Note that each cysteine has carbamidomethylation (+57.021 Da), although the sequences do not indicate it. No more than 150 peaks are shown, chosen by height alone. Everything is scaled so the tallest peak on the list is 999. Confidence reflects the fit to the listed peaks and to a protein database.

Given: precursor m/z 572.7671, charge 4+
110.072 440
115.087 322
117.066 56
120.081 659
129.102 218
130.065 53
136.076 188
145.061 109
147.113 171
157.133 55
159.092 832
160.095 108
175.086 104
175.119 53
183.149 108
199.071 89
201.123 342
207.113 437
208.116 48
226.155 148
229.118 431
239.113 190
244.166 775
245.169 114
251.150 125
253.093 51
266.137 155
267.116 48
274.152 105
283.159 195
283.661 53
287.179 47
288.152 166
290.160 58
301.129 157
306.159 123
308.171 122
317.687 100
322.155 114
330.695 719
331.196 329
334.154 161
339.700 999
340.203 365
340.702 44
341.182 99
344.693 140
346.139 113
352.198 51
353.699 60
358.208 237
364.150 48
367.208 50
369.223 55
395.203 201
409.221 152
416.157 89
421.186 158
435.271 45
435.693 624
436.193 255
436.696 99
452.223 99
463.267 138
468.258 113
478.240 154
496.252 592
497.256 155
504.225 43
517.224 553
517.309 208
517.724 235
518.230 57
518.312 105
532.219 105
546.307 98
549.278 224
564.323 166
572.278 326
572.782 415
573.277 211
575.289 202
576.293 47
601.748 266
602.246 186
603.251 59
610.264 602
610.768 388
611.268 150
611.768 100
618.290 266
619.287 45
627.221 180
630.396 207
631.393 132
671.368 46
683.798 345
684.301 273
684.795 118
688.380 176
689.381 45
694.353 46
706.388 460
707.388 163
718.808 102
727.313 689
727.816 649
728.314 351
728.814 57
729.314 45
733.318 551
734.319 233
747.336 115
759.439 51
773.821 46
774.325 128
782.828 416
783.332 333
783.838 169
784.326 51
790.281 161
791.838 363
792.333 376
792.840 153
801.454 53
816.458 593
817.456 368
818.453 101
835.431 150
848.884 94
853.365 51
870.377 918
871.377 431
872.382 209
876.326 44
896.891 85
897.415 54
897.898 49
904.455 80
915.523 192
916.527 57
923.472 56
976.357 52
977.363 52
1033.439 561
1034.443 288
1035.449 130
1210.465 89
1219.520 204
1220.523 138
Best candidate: SGIHTPLESFWYHDMENPK [high, 99%]
Modified residues: none; Molecular formula: C104H146N26O31S; Calculated monoisotopic mass: 2287.0368 Da; Precursor error: +1.1 ppm; Matched intensity: 65%; Protein match: Biotinidase (BTD, P43251); Position in protein: 311-329; Organism: Homo sapiens; Measured neutral mass: 2287.039 Da; Residues the ladder does not order: S1-G2, I3-H4, P6-L7, M15-E16
Explained peaks:
immonium H: 110.072
a2: 117.066
immonium F: 120.081
y1-H2O: 129.102
immonium Y: 136.076
b2: 145.061
y1: 147.113
immonium W: 159.092
immonium W iso1: 160.095
y2-H2O: 226.155
HT internal: 239.113
y2: 244.166
y2 iso1: 245.169
IH internal: 251.150
HD internal: 253.093
b6-H2O 2+: 288.152
YH internal: 301.129
FW-CO internal: 306.159
GIH internal: 308.171
FW internal: 334.154
y3-NH3: 341.182
b7-H2O 2+: 344.693
ESF-H2O internal: 346.139
IHT internal: 352.198
b7 2+: 353.699
y3: 358.208
ESF internal: 364.150
a4: 367.208
b4: 395.203
GIHT internal: 409.221
YHD internal: 416.157
SFW internal: 421.186
y7 2+: 435.693
y7 2+ iso1: 436.193
y7 2+ iso2: 436.696
a5: 468.258
b5-H2O: 478.240
b5: 496.252
b5 iso1: 497.256
y8 2+: 517.224
y8 2+ iso1: 517.724
y8 2+ iso2: 518.230
b6-H2O: 575.289
b6-H2O iso1: 576.293
y9-NH3 2+: 601.748
y9-NH3 2+ iso1: 602.246
y9 2+: 610.264
y9 2+ iso1: 610.768
y9 2+ iso2: 611.268
y9 2+ iso3: 611.768
y5: 618.290
y10 2+: 683.798
y10 2+ iso1: 684.301
b7-H2O: 688.380
b7-H2O iso1: 689.381
b7: 706.388
b7 iso1: 707.388
y11-NH3 2+: 718.808
y11 2+: 727.313
y11 2+ iso1: 727.816
y11 2+ iso2: 728.314
y11 2+ iso3: 728.814
y6: 733.318
y6 iso1: 734.319
y12-H2O 2+: 782.828
y12-H2O 2+ iso1: 783.332
y12-H2O 2+ iso2: 783.838
y12 2+: 791.838
y12 2+ iso1: 792.333
y12 2+ iso2: 792.840
b8: 835.431
y7: 870.377
y7 iso1: 871.377
y7 iso2: 872.382
b9-H2O: 904.455
y8: 1033.439
y8 iso1: 1034.443
y8 iso2: 1035.449
y9: 1219.520
y9 iso1: 1220.523

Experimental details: Taxonomy: Homo sapiens. Which fragmentation method? HCD.